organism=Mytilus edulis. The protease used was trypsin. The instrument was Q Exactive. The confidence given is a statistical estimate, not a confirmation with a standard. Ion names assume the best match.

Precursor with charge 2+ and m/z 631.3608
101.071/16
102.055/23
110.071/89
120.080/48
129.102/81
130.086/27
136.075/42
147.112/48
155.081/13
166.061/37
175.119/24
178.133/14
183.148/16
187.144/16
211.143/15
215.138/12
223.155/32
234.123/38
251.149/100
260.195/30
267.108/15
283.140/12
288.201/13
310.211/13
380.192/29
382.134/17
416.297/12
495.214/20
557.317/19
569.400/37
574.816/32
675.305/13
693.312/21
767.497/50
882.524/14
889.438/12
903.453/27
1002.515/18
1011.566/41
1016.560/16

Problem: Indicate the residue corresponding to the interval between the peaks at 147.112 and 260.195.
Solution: The separation is 113.083, consistent with leucine or isoleucine (L/I) at residue mass 113.084.

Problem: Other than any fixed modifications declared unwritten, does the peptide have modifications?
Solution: No, none.

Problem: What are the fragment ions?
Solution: y1 +K 147.112; y2 +L 260.195; y5 +PIV 569.400; y7 +PT 767.497; y8 +D 882.524; y9 +E 1011.566; y10++ +H 574.816; b2 +LH 251.149; b3 +E 380.192; b4 +D 495.214; b6 +PT 693.312; b8 +PI 903.453; b9 +V 1002.515; y1-H2O 129.102; y1-NH3 130.086; b6-H2O 675.305; a2 223.155; int PI-CO 183.148; int PI 211.143; int HE 267.108; int PIV 310.211; int HED 382.134; E immonium 102.055; H immonium 110.071

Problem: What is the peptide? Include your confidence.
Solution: LHEDPTPIVLK (0.99)

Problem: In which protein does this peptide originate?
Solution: Phospholipid-transporting ATPase (MEDL_10727, A0A8S3QKG6), residues 1081 to 1091; it is shared, with other genes numbering 1.

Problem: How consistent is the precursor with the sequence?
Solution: The calculated value is m/z 631.3612, and the resulting error is -0.6 ppm.